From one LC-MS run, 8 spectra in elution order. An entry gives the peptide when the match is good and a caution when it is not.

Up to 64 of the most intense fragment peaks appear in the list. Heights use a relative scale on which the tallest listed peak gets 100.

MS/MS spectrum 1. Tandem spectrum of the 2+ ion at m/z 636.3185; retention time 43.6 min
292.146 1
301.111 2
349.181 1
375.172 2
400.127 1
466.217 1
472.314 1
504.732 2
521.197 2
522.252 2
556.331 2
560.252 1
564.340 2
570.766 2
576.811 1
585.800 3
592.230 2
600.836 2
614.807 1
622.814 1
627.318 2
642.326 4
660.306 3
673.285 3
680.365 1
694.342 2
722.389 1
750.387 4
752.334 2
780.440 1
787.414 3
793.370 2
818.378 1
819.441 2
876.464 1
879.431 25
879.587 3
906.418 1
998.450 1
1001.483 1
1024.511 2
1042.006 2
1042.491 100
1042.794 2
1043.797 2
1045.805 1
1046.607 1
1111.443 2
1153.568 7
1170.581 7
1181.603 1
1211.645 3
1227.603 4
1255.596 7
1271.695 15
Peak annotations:
- y6, 750.39
- y9, 1170.58
- y9++, 585.80
- b4, 522.25
- b7, 879.43
- y9-NH3, 1153.57
- prec-H2O++, 627.32
Best hit: TYKESRNAFR (90%)
Mods: none
Precursor mass error: -15.2 ppm
Cleavages seen: 3 of 9
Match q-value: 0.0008
From protein: Neprilysin (MME, P08473)
Protein positions: 386-395
Organism: Homo sapiens

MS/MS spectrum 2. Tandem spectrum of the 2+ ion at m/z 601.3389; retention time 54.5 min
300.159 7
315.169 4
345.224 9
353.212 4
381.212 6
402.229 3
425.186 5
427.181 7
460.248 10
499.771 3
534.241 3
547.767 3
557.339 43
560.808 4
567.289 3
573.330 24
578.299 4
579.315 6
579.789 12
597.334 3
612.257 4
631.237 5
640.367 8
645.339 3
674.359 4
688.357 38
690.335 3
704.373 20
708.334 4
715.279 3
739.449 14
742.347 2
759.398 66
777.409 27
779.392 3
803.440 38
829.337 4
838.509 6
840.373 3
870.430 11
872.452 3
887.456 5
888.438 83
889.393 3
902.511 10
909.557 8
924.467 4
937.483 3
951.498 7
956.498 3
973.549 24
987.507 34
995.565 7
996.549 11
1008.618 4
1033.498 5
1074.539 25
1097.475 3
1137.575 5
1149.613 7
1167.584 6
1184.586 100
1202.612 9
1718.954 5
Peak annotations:
- y5, 557.34
- y6, 704.37
- y7, 803.44
- y7++, 402.23
- y8, 902.51
- y9, 973.55
- b3, 300.16
- b6, 645.34
- b9, 956.50
- y7-CH4SO, 739.45
- y8-CH4SO, 838.51
- y10-CH4SO, 1008.62
- b4-H2O, 381.21
Best hit: EVAVVM(ox)PTLAR (90%)
Mods: oxidation on M6
Precursor mass error: +8.0 ppm
Cleavages seen: 6 of 10
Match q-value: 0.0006
From protein: Uncharacterized protein C6orf132 (C6orf132, Q5T0Z8)
Protein positions: 781-791
Organism: Homo sapiens

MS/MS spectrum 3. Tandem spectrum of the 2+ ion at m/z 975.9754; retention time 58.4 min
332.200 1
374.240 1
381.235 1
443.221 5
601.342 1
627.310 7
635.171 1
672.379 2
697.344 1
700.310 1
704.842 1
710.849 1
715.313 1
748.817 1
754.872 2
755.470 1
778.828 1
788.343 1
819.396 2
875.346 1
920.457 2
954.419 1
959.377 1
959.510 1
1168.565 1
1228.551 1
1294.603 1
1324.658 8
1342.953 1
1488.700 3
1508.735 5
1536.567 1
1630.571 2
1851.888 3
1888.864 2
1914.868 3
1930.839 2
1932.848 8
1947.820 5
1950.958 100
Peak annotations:
- y6, 601.34
- y7, 672.38
- y13, 1324.66
- y15, 1508.74
- y15++, 754.87
- y19, 1851.89
- b5, 443.22
- b7, 627.31
- y14-H2O++, 697.34
- prec, 1950.96
Best hit: VGSAQPSPPDDLDAGGLAQR (90%)
Mods: none
Precursor mass error: -4.1 ppm
Cleavages seen: 5 of 19
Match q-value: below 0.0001
From protein: EH domain-binding protein 1-like protein 1 (EHBP1L1, Q8N3D4)
Protein positions: 1162-1181
Organism: Homo sapiens

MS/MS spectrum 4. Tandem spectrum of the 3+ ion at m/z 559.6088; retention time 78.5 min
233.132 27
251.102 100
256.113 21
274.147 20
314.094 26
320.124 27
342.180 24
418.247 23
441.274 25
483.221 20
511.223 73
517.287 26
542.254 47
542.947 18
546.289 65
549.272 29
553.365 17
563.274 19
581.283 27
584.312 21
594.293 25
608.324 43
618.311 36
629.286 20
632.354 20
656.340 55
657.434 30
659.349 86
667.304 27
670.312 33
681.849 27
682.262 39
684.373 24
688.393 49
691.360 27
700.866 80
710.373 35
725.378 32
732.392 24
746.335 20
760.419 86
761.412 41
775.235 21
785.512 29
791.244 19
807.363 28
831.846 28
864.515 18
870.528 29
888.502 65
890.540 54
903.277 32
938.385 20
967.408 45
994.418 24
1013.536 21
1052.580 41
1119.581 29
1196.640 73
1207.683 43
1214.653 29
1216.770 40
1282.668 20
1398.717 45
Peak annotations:
- y4, 546.29
- y6, 760.42
- y7, 888.50
- y9, 1214.65
- y10++, 656.34
- y11, 1398.72
- y8-H2O++, 517.29
- y9-H2O, 1196.64
- y11-NH3++, 691.36
- a2, 251.10
Best hit: DYSPYYKTIEELR (99%)
Mods: none
Precursor mass error: -2.8 ppm
Cleavages seen: 6 of 12
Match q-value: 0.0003
From protein: Keratin, type I cytoskeletal 13 (KRT13, P13646)
Protein positions: 151-163
Organism: Homo sapiens

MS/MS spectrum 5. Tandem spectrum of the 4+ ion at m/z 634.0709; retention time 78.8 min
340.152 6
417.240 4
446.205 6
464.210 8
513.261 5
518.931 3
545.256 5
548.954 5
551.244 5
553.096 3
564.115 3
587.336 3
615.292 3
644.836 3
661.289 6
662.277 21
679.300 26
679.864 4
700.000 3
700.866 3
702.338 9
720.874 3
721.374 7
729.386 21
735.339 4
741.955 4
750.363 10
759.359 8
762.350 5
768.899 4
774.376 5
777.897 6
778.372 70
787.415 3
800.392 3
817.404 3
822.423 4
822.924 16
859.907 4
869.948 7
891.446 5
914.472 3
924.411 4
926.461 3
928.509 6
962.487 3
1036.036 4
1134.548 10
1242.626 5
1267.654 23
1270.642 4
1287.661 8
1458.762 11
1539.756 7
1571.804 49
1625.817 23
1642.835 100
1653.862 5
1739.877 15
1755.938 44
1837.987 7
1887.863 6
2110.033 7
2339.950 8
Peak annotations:
- y14, 1642.84
- y15, 1755.94
- b4, 551.24
- b5, 679.30
- b6, 778.37
- b7, 891.45
- y14-NH3, 1625.82
- y15-NH3++, 869.95
- y16-NH3, 1837.99
- b5-H2O, 661.29
- b5-NH3, 662.28
- b9-H2O, 1134.55
Best hit: (pyro)-QLYYQVLNFAM(ox)IVSSALM(ox)IWK (60%)

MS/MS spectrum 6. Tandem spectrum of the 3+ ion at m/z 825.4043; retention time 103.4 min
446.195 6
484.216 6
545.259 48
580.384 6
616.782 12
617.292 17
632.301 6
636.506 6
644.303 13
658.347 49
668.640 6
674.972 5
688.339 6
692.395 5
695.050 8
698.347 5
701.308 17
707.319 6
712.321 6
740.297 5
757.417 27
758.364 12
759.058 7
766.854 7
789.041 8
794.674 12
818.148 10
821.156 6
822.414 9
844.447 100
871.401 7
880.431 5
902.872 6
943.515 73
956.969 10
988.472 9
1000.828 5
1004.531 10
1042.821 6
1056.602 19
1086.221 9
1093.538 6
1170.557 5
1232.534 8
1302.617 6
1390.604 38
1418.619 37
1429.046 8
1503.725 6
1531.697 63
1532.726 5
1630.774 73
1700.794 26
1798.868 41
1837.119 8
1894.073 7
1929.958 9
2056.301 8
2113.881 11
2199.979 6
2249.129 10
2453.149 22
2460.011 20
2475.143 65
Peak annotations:
- y5, 545.26
- y6, 658.35
- y7, 757.42
- y8, 844.45
- y9, 943.52
- y10, 1056.60
- b9, 988.47
- b11, 1232.53
- b11++, 616.78
- b12, 1418.62
- b13, 1531.70
- b14, 1630.77
- b17, 1929.96
- b6-H2O, 644.30
- b12-NH3++, 701.31
- b15-NH3, 1700.79
- b16-H2O, 1798.87
- b17-NH3++, 956.97
Best hit: M(ox)GLKDTPTQEDWLVSVLPEGSR (90%)
Mods: oxidation on M1
Precursor mass error: -10.0 ppm
Cleavages seen: 8 of 21
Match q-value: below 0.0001
From protein: Xaa-Pro aminopeptidase 1 (XPNPEP1, Q9NQW7)
Protein positions: 95-116
Organism: Homo sapiens

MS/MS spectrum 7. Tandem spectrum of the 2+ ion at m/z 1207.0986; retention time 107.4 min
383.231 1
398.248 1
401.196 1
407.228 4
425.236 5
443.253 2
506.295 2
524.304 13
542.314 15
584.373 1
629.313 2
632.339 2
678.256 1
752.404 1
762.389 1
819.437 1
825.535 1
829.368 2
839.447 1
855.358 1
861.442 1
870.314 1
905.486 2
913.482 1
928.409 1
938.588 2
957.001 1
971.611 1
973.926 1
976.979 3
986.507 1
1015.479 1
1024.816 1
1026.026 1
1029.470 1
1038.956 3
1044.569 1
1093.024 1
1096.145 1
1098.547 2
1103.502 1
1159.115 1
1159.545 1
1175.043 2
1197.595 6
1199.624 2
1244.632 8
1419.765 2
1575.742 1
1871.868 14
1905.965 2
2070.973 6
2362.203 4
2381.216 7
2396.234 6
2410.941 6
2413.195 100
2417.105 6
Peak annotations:
- y6, 632.34
- y11, 1244.63
- y17, 1871.87
- y20++, 1093.02
- b4, 443.25
- b5, 542.31
- b8, 839.45
- y18-H2O++, 976.98
- b4-H2O, 425.24
- b5-H2O, 524.30
Best hit: EVLTVPEANSEPWTLDTLGGER (90%)
Mods: none
Precursor mass error: +0.7 ppm
Cleavages seen: 6 of 21
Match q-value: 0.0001
From protein: Transforming acidic coiled-coil-containing protein 2 (TACC2, O95359)
Protein positions: 1639-1660
Organism: Homo sapiens

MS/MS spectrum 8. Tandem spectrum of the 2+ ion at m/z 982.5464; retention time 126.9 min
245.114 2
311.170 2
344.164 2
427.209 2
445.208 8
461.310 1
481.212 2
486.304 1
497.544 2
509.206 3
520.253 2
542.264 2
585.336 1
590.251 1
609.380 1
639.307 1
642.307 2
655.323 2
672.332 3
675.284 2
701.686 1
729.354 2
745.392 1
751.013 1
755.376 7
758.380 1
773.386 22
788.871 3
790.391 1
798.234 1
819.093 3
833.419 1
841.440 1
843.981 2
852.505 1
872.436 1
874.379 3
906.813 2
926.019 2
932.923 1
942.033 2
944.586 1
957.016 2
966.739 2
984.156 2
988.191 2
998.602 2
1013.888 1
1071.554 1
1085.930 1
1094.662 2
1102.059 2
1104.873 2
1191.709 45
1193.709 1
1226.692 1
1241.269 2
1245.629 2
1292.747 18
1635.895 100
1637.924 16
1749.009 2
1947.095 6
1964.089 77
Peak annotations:
- y10, 1094.66
- y11, 1191.71
- y12, 1292.75
- y15, 1635.90
- y16, 1749.01
- b6, 672.33
- b7, 773.39
- b3-H2O, 311.17
- b6-NH3, 655.32
- b7-H2O, 755.38
- a7, 745.39
- prec, 1964.09
- int. PM(ox)V, 344.16
- int. PM(ox)VT, 445.21
- int. PM(ox)VTP, 542.26
- int. PPPPPV, 585.34
Best hit: NTIPM(ox)VTPPPPPVFSLLK (90%)
Mods: oxidation on M5
Precursor mass error: -3.6 ppm
Cleavages seen: 5 of 17
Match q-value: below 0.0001
From protein: Calcium-activated chloride channel regulator 4 (CLCA4, Q14CN2)
Protein positions: 284-301
Organism: Homo sapiens

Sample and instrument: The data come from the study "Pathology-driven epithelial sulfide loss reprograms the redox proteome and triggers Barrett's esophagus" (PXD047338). Material from Homo sapiens was analysed. The study examines protein persulfidation and total proteome changes in esophageal epithelium across healthy squamous, reflux-exposed (GERD) and metaplastic (Barrett's esophagus) tissue from patients. Experimental models altering hydrogen sulfide levels are also used. The sample: material: esophageal biopsy. Protein cleavage by trypsin. MS used: timsTOF Pro 2.